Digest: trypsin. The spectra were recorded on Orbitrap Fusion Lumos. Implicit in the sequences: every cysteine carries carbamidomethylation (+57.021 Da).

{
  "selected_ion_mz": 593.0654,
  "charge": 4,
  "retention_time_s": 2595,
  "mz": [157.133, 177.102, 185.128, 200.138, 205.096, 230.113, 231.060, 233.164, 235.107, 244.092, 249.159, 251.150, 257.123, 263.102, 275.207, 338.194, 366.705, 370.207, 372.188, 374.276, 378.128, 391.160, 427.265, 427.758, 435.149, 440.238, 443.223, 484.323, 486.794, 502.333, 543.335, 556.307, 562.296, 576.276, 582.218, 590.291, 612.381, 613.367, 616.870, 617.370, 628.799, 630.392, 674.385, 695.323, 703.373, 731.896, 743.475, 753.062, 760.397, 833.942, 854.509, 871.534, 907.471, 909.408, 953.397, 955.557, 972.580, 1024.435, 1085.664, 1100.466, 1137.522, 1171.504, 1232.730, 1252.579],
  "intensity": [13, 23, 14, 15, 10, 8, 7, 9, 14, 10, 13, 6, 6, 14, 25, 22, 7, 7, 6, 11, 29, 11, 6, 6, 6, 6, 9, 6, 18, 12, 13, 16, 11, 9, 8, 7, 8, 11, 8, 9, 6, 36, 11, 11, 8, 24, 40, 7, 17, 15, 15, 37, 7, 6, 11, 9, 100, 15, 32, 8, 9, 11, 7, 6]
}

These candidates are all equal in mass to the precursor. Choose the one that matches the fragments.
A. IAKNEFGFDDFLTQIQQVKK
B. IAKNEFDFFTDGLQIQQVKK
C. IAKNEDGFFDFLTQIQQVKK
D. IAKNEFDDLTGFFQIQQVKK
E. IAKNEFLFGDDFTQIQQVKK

A (IAKNEFGFDDFLTQIQQVKK).

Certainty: 99%
Assigned peaks: {"y8": 972.580, "y6": 743.475, "y7": 871.534, "y5": 630.392, "y9": 1085.664, "int. FDD": 378.128, "y2": 275.207, "y12++": 731.896, "int. FG-CO": 177.102, "y8++": 486.794, "b7": 760.397, "b5": 556.307, "y14++": 833.942, "y7-NH3": 854.509, "int. AK": 200.138, "b2": 185.128, "int. FD": 263.102, "int. FD-CO": 235.107, "a2": 157.133, "y9++": 543.335, "y4": 502.333, "y11++": 674.385, "y3": 374.276, "int. NEF": 391.160, "y5-NH3": 613.367, "int. NE": 244.092, "int. FG": 205.096, "b10": 1137.522, "int. AKNE": 443.223, "y10++ isotope": 617.370, "y8-NH3": 955.557, "y10++": 616.870, "int. TQ": 230.113, "b6": 703.373, "y10": 1232.730, "int. DD": 231.060, "int. QIQ": 370.207, "b8": 907.471, "y7-NH3++": 427.758, "b4": 427.265, "int. GFDD": 435.149, "y4-H2O": 484.323, "int. QQ": 257.123, "b7-NH3++": 372.188}